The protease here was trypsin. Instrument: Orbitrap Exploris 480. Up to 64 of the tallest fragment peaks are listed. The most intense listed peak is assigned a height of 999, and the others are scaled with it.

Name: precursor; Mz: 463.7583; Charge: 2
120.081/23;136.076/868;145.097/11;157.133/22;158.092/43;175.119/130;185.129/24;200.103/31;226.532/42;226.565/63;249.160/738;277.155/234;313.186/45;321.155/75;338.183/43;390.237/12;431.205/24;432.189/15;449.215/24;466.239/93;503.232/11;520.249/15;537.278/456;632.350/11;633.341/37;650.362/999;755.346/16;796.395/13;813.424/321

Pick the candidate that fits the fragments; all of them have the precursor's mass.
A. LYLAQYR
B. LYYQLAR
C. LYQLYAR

The answer is A. Matched fragment ions of the b and y series: 8 for A, 4 for B and 4 for C.

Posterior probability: 99%
Peak annotations: imm(Y) = 136.076, internal-LA-CO = 157.133, y1-NH3 = 158.092, y1 = 175.119, internal-LA = 185.129, internal-AQ = 200.103, a2 = 249.160, b2 = 277.155, internal-LAQ = 313.186, y2-NH3 = 321.155, y2 = 338.183, b3 = 390.237, y3-NH3 = 449.215, y3 = 466.239, y4-NH3 = 520.249, y4 = 537.278, y5-NH3 = 633.341, y5 = 650.362, y6-NH3 = 796.395, y6 = 813.424